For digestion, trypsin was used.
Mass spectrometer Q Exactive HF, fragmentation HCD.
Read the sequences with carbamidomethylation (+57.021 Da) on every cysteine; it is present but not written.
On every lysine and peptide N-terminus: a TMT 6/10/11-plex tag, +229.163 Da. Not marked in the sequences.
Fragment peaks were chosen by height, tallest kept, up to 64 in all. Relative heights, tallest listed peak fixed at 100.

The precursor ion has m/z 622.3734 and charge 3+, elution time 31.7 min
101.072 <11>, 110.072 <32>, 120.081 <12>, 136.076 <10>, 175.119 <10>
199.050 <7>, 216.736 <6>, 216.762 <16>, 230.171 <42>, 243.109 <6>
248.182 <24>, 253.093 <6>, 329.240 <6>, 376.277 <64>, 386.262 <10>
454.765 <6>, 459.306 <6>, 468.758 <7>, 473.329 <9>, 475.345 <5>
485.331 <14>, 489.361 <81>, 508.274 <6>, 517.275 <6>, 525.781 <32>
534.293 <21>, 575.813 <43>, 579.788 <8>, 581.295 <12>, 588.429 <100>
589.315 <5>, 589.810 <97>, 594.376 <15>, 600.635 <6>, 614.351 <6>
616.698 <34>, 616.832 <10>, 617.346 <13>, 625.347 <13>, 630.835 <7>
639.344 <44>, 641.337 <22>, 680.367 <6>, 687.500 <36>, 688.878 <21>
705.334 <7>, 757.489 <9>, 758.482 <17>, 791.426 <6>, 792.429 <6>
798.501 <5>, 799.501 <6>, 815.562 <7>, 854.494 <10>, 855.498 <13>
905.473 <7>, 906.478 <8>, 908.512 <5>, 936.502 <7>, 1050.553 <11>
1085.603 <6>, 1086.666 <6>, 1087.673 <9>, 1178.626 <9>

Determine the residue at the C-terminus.
The residue is lysine (K).

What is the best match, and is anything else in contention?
{"RTNSTFNQVVLK": "confident"}

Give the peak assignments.
imm Q 101.072, imm F 120.081, intact tag 230.171, int. NQ 243.109, y1 376.277, b6²⁺ 468.758, y2 489.361, b7²⁺ 525.781, b8-NH3²⁺ 581.295, y3 588.429, b8²⁺ 589.810, p-NH3³⁺ 616.698, b9-NH3²⁺ 630.835, b9²⁺ 639.344, b10-NH3²⁺ 680.367, y4 687.500, b10²⁺ 688.878, y5 815.562, b7 1050.553

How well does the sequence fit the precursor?
theoretical_mz=622.3718; error=+2.5 ppm.

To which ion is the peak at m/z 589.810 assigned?
Identity of m/z 589.810: b8²⁺ - the first 8 residues (RTNSTFNQ), charge 2+.

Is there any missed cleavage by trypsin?
Yes; the enzyme missed 1, after R1.

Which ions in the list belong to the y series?
y1, y2, y3, y4 and y5.